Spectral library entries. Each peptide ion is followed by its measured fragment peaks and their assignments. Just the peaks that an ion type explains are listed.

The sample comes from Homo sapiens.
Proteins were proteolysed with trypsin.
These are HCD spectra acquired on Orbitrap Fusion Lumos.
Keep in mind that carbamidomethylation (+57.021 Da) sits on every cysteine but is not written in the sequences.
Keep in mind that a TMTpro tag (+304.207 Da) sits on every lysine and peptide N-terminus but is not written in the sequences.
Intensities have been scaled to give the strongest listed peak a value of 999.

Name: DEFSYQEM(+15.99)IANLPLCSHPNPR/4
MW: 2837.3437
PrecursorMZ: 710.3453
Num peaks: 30
120.08 84 Imm-F
136.08 665 Imm-Y
186.09 122 int. AN
258.11 112 int. QE
259.07 88 int. EM(+15.99)-H2O
272.17 142 y2
277.09 94 int. EM(+15.99)
292.13 119 int. YQ
299.17 131 int. IAN
420.24 97 b1
483.27 472 y4
539.27 514 y9²⁺
549.28 276 b2
595.81 101 y10²⁺
620.33 117 y5
688.35 167 y12²⁺
696.35 353 b3
707.36 193 y6
765.37 442 b4-H2O
783.38 742 b4
867.39 231 y7
918.45 99 a5
928.44 130 b5-H2O
946.45 318 b5
980.47 128 y8
1074.51 139 b6
1077.52 999 y9
1190.61 104 y10
1203.55 87 b7
1304.65 107 y11
Confidence: 99%

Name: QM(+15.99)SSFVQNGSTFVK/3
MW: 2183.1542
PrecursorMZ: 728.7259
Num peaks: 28
120.08 330 Imm-F
228.13 70 int. VQ
243.11 67 int. QN
300.13 79 int. QNG
305.21 77 whole tag
433.27 195 b1
451.32 999 y1
550.39 763 y2
580.31 123 b2
650.32 130 b3-NH3
667.34 104 b3
690.37 68 b4-CH4SO
697.46 395 y3
736.36 217 b4-H2O
754.37 340 b4
798.50 252 y4
837.44 148 b5-CH4SO
873.45 115 a5
883.43 96 b5-H2O
885.54 105 y5
901.44 623 b5
936.51 147 b6-CH4SO
942.56 122 y6
972.51 62 a6
1000.51 500 b6
1056.60 88 y7
1064.57 58 b7-CH4SO
1128.57 178 b7
Confidence: 99%

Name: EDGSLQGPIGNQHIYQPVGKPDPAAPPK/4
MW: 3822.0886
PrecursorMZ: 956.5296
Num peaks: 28
110.07 71 Imm-H
323.22 61 y3²⁺
451.32 171 y1
548.37 157 y2
549.28 125 b2
645.43 999 y3
686.45 112 int. PVGK
693.34 58 b4
702.41 68 int. GKPD
716.46 168 y4
793.48 65 y10²⁺
819.41 266 b13²⁺
875.96 182 b14²⁺
884.55 550 y6
891.54 244 y12²⁺
898.53 228 int. PVGKPD
909.83 95 b20³⁺
934.48 219 b6
980.52 313 b22³⁺
991.50 135 b7
1021.52 216 b16²⁺
1037.10 97 y14²⁺
1060.23 62 b25³⁺
1096.63 151 y8
1173.64 47 a9
1201.64 107 b9
1372.70 68 b11
1500.76 97 b12
Confidence: 99%

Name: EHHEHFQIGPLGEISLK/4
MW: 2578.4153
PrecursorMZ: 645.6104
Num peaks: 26
110.07 57 Imm-H
173.13 155 int. IS-CO
187.07 52 int. GE
201.12 62 int. IS
305.21 62 whole tag
417.21 70 b7³⁺
451.32 999 y1
473.91 144 b9³⁺
474.24 171 b9³⁺ iso1
487.74 142 b5²⁺
506.26 64 b10³⁺
561.28 161 b6²⁺
564.40 368 y2
625.31 495 b7²⁺
651.44 701 y3
681.85 291 b8²⁺
710.36 674 b9²⁺
764.52 73 y4
815.43 139 b11²⁺
837.42 110 b4
843.94 169 b12²⁺
908.46 309 b13²⁺
908.96 427 b13²⁺ iso1
974.48 56 b5
1000.01 67 b15-NH3²⁺
1362.69 59 b8
Confidence: 99%